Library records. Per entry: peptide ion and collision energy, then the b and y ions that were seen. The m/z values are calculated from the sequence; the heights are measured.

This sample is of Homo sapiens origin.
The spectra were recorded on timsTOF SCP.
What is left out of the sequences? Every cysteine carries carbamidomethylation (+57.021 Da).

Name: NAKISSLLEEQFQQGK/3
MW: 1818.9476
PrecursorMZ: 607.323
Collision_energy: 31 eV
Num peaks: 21
304.164 532 y5++
314.182 532 b3
332.193 663 y3
414.253 474 b8++
427.266 357 b4
432.714 561 y7++
460.251 605 y4
478.774 467 b9++
514.298 707 b5
543.295 190 b10++
601.330 737 b6
607.320 999 y5
607.325 715 b11++
714.414 780 b7
735.378 503 y6
827.499 350 b8
864.421 737 y7
956.541 255 b9
993.464 153 y8
1085.584 262 b10
1106.548 343 y9

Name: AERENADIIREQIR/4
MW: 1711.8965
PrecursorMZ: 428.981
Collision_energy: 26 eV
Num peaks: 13
288.203 643 y2
351.206 474 y5++
407.748 483 y6++
416.262 500 y3
464.290 542 y7++
486.231 347 b4
521.804 999 y8++
545.304 313 y4
557.322 517 y9++
600.274 643 b5
614.344 483 y10++
713.358 237 b12++
786.338 423 b7

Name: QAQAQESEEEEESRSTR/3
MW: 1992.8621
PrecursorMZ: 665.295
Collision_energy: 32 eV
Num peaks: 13
260.154 487 y4++
328.162 266 b3
399.199 202 b4
432.712 455 y7++
561.755 480 y9++
626.276 588 y10++
669.792 999 y11++
734.313 607 y12++
798.343 569 y13++
833.861 379 y14++
864.417 303 y7
897.890 455 y15++
933.409 57 y16++

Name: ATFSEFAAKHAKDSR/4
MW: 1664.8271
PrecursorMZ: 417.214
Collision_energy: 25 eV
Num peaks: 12
262.151 284 y2
357.188 304 y6++
377.178 251 y3
421.236 999 y7++
477.240 542 b9++
492.273 271 y9++
565.807 522 y10++
576.310 437 y5
630.328 589 y11++
645.336 331 b12++
673.844 430 y12++
713.369 423 y6

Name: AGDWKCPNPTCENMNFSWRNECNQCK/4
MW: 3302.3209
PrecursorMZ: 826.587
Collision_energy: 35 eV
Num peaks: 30
275.126 799 y4++
307.143 641 y2
408.179 778 b7++
430.172 452 b4
435.202 473 y3
465.200 873 b8++
513.727 757 b9++
549.245 936 y4
558.267 231 b5
564.251 579 b10++
644.266 694 b11++
647.774 221 y9++
691.290 315 y10++
708.787 515 b12++
709.276 95 y5
718.298 999 b6
764.825 568 y11++
765.809 631 b13++
815.350 116 b7
821.846 704 y12++
831.329 536 b14++
838.318 768 y6
887.366 610 y13++
888.350 683 b15++
929.393 589 b8
944.388 652 y14++
1008.909 831 y15++
1088.924 452 y16++
1127.494 273 b10
1187.975 368 y18++

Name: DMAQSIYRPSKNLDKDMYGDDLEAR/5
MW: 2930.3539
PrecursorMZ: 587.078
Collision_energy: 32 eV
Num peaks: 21
246.156 353 y2
247.075 293 b2
318.112 260 b3
375.199 999 y3
388.183 215 y7++
446.170 293 b4
488.283 776 y4
531.755 475 b9++
535.235 171 y9++
575.271 275 b10++
603.310 108 y5
639.319 74 b11++
656.796 249 y11++
696.340 45 b12++
718.337 204 y6
770.851 279 y13++
775.358 271 y7
874.443 382 b15++
891.920 163 y15++
938.421 230 y8
1069.462 182 y9

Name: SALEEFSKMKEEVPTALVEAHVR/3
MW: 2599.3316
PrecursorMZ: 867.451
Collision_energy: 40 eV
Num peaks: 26
355.701 450 y6++
401.203 500 b4
411.246 456 y3
482.283 62 y4
512.244 278 b9++
530.246 284 b5
546.812 993 y10++
596.346 999 y11++
611.326 296 y5
640.813 308 b11++
677.314 228 b6
705.334 426 b12++
710.394 204 y6
754.869 308 b13++
764.346 450 b7
823.478 314 y7
853.919 401 b15++
854.956 592 y15++
892.441 370 b8
894.516 345 y8
945.979 240 b17++
995.563 130 y9
1023.482 321 b9
1036.054 321 y18++
1060.035 345 b19++
1092.616 148 y10

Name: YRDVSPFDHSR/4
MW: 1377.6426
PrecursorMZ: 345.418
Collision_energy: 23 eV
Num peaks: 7
379.683 266 y6++
399.210 957 y3
435.199 999 b3
514.237 712 y4
534.267 287 b4
621.299 308 b5
661.305 701 y5

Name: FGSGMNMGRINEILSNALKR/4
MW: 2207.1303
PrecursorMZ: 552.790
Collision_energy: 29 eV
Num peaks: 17
244.171 999 y4++
303.214 70 y2
344.709 434 y6++
349.151 349 b4
416.298 341 y3
480.191 372 b5
487.335 449 y4
522.314 349 y9++
579.336 441 y10++
583.266 658 b11++
601.378 728 y5
647.787 318 b12++
688.410 813 y6
742.439 689 y13++
801.494 341 y7
807.959 589 y14++
864.981 325 y15++

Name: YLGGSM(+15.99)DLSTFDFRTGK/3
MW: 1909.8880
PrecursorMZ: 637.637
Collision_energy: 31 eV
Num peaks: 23
277.155 421 b2
305.182 605 y3
391.198 999 b4
435.727 508 y7++
461.283 868 y4
478.230 473 b5
486.251 456 y8++
529.767 377 y9++
586.309 692 y10++
608.352 464 y5
643.822 517 y11++
717.340 622 y12++
723.378 412 y6
740.292 500 b7
760.856 473 y13++
789.367 692 y14++
817.878 683 y15++
853.376 184 b8
870.447 473 y7
874.420 675 y16++
971.495 210 y8
1058.526 280 y9
1286.638 482 y11